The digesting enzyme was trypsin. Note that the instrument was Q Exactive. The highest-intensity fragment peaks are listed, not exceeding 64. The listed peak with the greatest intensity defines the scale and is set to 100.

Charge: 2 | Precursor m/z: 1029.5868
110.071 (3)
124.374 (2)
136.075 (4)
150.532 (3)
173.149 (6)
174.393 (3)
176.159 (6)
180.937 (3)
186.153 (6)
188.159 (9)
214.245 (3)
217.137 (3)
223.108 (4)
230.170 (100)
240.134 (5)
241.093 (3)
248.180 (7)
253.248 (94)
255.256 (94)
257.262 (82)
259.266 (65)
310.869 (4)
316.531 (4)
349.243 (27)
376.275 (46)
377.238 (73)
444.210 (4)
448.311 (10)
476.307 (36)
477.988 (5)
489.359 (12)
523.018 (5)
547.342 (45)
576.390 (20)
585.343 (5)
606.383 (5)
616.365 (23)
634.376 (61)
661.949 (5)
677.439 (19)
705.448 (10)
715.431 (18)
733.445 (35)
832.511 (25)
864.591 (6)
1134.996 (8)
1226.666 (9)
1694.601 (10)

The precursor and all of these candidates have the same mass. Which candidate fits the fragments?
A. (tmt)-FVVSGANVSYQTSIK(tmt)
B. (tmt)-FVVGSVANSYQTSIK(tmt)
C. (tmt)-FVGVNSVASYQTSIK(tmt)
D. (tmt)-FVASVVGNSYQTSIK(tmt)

It's D: (tmt)-FVASVVGNSYQTSIK(tmt).

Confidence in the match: 99%
Explained peaks:
- 136.08: imm Y
- 230.17: tag ion
- 349.24: a1
- 376.28: y1
- 377.24: b1
- 448.31: a2
- 476.31: b2
- 489.36: y2
- 547.34: b3
- 576.39: y3
- 606.38: a4
- 616.37: b4-H2O
- 634.38: b4
- 677.44: y4
- 705.45: a5
- 715.43: b5-H2O
- 733.45: b5
- 832.51: b6
- 1226.67: y9